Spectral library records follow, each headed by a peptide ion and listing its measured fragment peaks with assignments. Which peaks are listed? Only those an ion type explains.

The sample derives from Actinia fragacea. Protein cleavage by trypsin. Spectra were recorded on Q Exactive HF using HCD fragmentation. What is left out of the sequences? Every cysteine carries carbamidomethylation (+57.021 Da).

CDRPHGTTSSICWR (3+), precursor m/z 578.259
110.071 (460) <Imm-H>
133.043 (306) <a1>
175.119 (379) <y1>
333.641 (428) <b5^2>
362.152 (608) <b6^2>
403.671 (331) <b7-18^2>
412.675 (397) <b7^2>
432.166 (233) <b3>
454.193 (219) <b8-18^2>
497.709 (170) <b9-18^2>
521.227 (807) <y3>
572.255 (740) <precursor-18^3>
634.311 (398) <y4>
666.275 (534) <b5>
721.342 (884) <y5>
723.295 (170) <b6>
808.375 (999) <y6>
909.421 (785) <y7>
1010.477 (269) <y8>
1067.488 (389) <y9>
Match confidence: 0.99